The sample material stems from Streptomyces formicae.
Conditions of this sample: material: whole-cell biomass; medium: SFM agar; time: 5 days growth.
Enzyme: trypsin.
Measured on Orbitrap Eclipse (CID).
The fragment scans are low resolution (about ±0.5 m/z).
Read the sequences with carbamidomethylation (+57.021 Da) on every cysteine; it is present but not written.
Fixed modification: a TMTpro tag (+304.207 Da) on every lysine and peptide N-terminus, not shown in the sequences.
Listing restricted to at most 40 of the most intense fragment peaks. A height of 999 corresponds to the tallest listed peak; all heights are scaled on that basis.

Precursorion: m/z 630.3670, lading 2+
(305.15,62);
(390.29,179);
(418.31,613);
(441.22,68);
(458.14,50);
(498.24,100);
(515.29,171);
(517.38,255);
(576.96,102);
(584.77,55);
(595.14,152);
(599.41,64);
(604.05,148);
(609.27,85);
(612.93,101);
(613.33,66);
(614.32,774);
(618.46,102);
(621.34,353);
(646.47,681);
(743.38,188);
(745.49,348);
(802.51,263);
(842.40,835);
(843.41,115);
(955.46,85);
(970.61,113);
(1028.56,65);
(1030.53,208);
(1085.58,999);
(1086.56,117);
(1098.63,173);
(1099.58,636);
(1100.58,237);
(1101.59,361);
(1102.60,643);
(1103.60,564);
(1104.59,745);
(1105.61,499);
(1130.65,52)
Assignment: IVEVGPADR (99%)
Mods: only the fixed ones
Molecular formula: C49[13C]7H95N13[15N]2O17
Theoretical neutral mass: 1258.7206 Da
Error: -0.9 ppm
Share of listed intensity explained: 55%
Source protein: S-adenosylhomocysteine deaminase, Methylthioadenosine deaminase (KY5_1475, A0A291Q4R5)
Protein positions: 46-54
Protein's organism: Streptomyces formicae
Measured neutral mass: 1258.719 Da
Stretches of unproven order: P6-A7
Ions assigned: 390.29 a1 | 418.31 b1 | 441.22 y4-NH3 | 458.14 y4 | 498.24 y5-NH3 | 515.29 y5 | 517.38 b2 | 614.32 y6 | 618.46 a3 | 621.34 parent-H2O 2+ | 646.47 b3 | 743.38 y7 | 745.49 b4 | 802.51 b5 | 842.40 y8 | 843.41 y8 isotope | 970.61 b7 | 1085.58 b8 | 1086.56 b8 isotope